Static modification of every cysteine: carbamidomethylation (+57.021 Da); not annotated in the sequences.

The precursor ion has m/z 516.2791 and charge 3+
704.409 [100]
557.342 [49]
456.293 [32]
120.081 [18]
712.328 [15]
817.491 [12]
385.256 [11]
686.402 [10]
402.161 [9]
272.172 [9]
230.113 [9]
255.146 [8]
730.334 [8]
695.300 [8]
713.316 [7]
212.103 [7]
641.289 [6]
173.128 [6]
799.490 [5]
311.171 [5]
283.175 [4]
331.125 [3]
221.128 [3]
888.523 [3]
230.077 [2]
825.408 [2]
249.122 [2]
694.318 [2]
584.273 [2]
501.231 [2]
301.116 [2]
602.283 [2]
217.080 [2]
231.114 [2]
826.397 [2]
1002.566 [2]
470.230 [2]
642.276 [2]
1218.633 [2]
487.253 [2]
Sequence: GATVTDNAIFTALPR (very high)
Chemical formula: C68H111N19O22
Mass error: +0.2 ppm
Cleavages seen: 10 of 14
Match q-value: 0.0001
Interpreted peaks: 704.41 y6 | 557.34 y5 | 456.29 y4 | 120.08 immonium F | 712.33 b8-H2O | 817.49 y7 | 385.26 y3 | 686.40 y6-H2O | 402.16 internal-TDNA | 272.17 y2 | 230.11 b3 | 255.15 y2-NH3 | 730.33 b8 | 713.32 b8-NH3 | 212.10 b3-H2O | 641.29 b7-H2O | 799.49 y7-H2O | 311.17 b4-H2O | 331.13 internal-TDN | 221.13 internal-FT-CO | 888.52 y8 | 230.08 internal-DN | 825.41 b9-H2O | 249.12 internal-FT | 301.12 internal-DNA | 217.08 internal-TD | 231.11 internal-FT-H2O | 826.40 b9-NH3 | 1002.57 y9 | 642.28 b7-NH3 | 1218.63 y11

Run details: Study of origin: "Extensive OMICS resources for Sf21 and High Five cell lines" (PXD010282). Species in the dataset: Spodoptera frugiperda and Trichoplusia ni. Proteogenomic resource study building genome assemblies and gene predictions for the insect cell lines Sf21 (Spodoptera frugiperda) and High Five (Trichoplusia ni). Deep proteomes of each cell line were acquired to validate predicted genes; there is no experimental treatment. The sample: strain: High Five; material: cells; extract: tryptic peptides, high pH reversed-phase prefractionated; method: MaxQuant Andromeda peak list, HCD FTMS. Protease: trypsin. Processing: isotope clusters collapsed and converted to charge 1; other peaks left as measured.